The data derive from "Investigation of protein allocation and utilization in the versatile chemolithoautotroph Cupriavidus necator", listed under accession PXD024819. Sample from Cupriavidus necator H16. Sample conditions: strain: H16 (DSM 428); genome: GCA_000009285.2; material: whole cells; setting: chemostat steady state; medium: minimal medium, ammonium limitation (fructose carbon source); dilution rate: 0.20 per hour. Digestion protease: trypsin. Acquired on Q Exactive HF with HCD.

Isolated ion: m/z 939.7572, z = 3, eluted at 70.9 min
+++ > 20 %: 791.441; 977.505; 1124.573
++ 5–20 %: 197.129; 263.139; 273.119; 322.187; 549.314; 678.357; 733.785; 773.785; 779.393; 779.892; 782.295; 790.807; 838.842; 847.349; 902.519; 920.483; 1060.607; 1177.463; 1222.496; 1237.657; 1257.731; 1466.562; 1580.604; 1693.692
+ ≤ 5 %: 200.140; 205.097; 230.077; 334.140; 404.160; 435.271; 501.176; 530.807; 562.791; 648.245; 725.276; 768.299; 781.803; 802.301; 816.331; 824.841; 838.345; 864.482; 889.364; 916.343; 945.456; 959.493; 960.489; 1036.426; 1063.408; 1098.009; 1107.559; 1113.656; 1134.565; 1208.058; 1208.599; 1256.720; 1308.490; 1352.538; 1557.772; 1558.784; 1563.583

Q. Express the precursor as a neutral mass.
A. The expression (m/z − 1.00728) × 3 evaluates to 2816.250 Da.

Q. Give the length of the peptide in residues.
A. It has 24 residues.

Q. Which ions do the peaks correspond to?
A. y2 at 322.187; y3 at 435.271; y4 at 549.314; y5 at 678.357; y6 at 791.441; y7 at 920.483; y8 at 977.505; y9 at 1124.573; y9^2+ at 562.791; y10 at 1237.657; b3 at 273.119; b4 at 404.160; b8 at 889.364; b9 at 1036.426; b11 at 1222.496; b13 at 1466.562; b13^2+ at 733.785; b14 at 1580.604; b14^2+ at 790.807; b15 at 1693.692; b15^2+ at 847.349; y8-18 at 959.493; b5-17 at 501.176; b6-17 at 648.245; b13-17^2+ at 725.276; b14-17 at 1563.583; b14-18^2+ at 781.803; b14-17^2+ at 782.295; b15-18^2+ at 838.345; b15-17^2+ at 838.842; int(FG) at 205.097; int(N(deam)N) at 230.077; int(FGE) at 334.140

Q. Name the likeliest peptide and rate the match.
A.
1. TGNMNFSHFGEEN(deam)NLFGELENLFR, strong

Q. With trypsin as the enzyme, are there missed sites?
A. No site was missed.

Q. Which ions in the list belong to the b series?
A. b3, b4, b8, b9, b11, b13, b14 and b15.